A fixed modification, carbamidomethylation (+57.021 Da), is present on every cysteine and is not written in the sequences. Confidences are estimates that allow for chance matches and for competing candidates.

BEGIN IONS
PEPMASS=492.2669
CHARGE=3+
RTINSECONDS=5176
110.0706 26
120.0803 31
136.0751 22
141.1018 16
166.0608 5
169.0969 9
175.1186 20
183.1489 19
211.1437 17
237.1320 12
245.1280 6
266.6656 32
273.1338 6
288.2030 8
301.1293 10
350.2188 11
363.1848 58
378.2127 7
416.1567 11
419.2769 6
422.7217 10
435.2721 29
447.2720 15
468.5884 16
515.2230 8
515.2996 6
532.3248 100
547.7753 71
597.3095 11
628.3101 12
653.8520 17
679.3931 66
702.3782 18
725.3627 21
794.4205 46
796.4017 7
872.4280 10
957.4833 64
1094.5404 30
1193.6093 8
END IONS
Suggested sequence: APLVHYDFPFLR - 0.99
Theoretical neutral mass: 1473.7769 Da
Precursor mass error: +1.4 ppm
Share of listed intensity explained: 87%
Cleavages seen: 11 of 11
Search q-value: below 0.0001
Protein: XRN 5'-3' exonuclease N-terminus protein (TGME49_242830, A0A125YXQ5)
Location: 876-887
Taxon: Toxoplasma gondii
Stretches of unproven order: none
What each peak is: 175.1186 y1; 288.2030 y2; 435.2721 y3; 532.3248 y4; 266.6656 y4++; 679.3931 y5; 794.4205 y6; 957.4833 y7; 1094.5404 y8; 547.7753 y8++; 1193.6093 y9; 597.3095 y9++; 653.8520 y10++; 702.3782 y11++; 468.5884 y11+++; 169.0969 b2; 796.4017 b7; 515.2996 y4-NH3; 141.1018 a2; 183.1489 int(PL-CO); 211.1437 int(PL); 245.1280 int(FP); 273.1338 int(HY-CO); 301.1293 int(HY); 350.2188 int(LVH); 416.1567 int(HYD); 447.2720 int(PLVH); 515.2230 int(VHYD); 725.3627 int(PLVHYD); 110.0706 immonium H; 120.0803 immonium F; 136.0751 immonium Y

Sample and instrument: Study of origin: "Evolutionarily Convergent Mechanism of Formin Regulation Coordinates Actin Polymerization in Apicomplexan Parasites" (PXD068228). Derived from Toxoplasma gondii ME49. Conditions of this sample: strain: ME49; extract: in-gel tryptic digest. Peptides were generated by digestion with trypsin. The experiment used Orbitrap Eclipse as its mass spectrometer.